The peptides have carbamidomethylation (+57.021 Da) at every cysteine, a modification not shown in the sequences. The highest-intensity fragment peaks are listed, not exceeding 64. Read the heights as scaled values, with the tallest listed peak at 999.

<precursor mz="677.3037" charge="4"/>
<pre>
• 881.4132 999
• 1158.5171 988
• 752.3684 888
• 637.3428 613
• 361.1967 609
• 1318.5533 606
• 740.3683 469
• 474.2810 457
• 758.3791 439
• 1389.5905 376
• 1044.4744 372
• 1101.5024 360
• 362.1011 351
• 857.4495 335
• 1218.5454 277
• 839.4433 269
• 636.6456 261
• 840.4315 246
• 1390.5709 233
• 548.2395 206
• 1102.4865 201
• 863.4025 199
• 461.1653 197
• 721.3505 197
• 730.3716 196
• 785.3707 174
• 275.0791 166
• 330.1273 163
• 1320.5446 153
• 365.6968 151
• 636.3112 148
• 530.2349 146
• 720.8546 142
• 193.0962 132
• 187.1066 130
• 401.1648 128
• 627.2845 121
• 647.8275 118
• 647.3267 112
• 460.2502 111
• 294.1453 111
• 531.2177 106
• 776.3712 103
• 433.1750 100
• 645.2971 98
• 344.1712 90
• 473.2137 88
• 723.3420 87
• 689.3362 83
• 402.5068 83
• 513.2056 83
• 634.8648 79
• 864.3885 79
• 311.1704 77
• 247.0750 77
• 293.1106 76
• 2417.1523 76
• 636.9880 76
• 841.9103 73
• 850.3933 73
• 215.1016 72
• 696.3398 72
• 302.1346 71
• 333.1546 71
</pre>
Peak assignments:
- y2, 361.20
- y3, 474.28
- y4, 637.34
- y5, 752.37
- y6, 881.41
- y7, 1044.47
- y8, 1101.50
- y9, 1158.52
- y10, 1318.55
- y11, 1389.59
- b3, 333.15
- b6, 548.24
- b7, 645.30
- b8, 758.38
- b9, 857.45
- b12, 1218.55
- y2-17, 344.17
- y6-18, 863.40
- y6-17, 864.39
- b5-18, 473.21
- b6-18, 530.23
- b6-17, 531.22
- b7-18, 627.28
- b8-18, 740.37
- b9-18, 839.44
- int(DV-28), 187.11
- int(DV), 215.10
- int(MD), 247.08
- int(CGG), 275.08
- int(YE), 293.11
- int(DDV), 330.13
- int(MDD), 362.10
- int(DDVA), 401.16
- int(VMDD), 461.17
Assignment: FGQGTGPIVMDDVACGGYEDYLWR
Certainty: 99%
Formula: C120H172N30O38S2
Theoretical neutral mass: 2705.1890 Da
Share of listed intensity explained: 74%
Protein: Scavenger receptor cysteine-rich domain-containing protein DMBT1 (Dmbt1, Q60997)

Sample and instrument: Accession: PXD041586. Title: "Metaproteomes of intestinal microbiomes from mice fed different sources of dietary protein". Sample details: strain: C57BL/6J; material: feces; treatment: 20% casein protein diet. The sample was digested using trypsin. Instrument = Q Exactive HF; fragmentation = HCD.